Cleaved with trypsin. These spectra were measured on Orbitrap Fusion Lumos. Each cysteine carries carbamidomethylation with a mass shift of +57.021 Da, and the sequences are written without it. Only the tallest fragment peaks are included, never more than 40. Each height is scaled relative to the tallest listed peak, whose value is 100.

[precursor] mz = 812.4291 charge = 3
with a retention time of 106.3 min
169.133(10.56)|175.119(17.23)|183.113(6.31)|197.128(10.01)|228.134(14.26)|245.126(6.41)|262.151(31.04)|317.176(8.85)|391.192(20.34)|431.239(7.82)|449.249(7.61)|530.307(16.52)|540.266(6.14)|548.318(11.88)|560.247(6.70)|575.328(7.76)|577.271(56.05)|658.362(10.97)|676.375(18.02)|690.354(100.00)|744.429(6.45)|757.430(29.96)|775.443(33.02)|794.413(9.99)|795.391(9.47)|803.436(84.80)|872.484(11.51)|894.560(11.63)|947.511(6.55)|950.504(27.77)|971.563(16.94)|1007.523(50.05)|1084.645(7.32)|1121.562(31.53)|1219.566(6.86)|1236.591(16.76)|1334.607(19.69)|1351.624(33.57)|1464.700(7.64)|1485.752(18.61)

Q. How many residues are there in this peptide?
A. It contains 21 residues.

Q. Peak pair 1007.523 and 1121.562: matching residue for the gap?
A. Gap: 114.039 | Match: asparagine (N) | Residue mass: 114.043

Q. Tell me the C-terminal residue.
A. Arginine (R).

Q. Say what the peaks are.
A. int. VP-CO at 169.133 | y1 at 175.119 | int. VP at 197.128 | b2 at 228.134 | y2-NH3 at 245.126 | y2 at 262.151 | y3 at 391.192 | int. PLHT at 449.249 | int. PVIDD at 540.266 | int. PLHTV at 548.318 | y4-NH3 at 560.247 | b5 at 575.328 | y4 at 577.271 | b6-H2O at 658.362 | b6 at 676.375 | y5 at 690.354 | b7-H2O at 757.430 | b7 at 775.443 | y6 at 803.436 | y7 at 950.504 | b9 at 971.563 | y8 at 1007.523 | b10 at 1084.645 | y9 at 1121.562 | y10-NH3 at 1219.566 | y10 at 1236.591 | y11-NH3 at 1334.607 | y11 at 1351.624 | y12 at 1464.700 | b14 at 1485.752

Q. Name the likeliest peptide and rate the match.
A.
1. LNPLHTVPVIDDNGFILWESR, probability 0.99

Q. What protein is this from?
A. Uncharacterized protein (g.30813, A0A1B6FUP7, Cuerna arida), residues 48 to 68; number of other genes with the same peptide: 2.

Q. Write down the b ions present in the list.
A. b2, b5, b6, b7, b9, b10 and b14.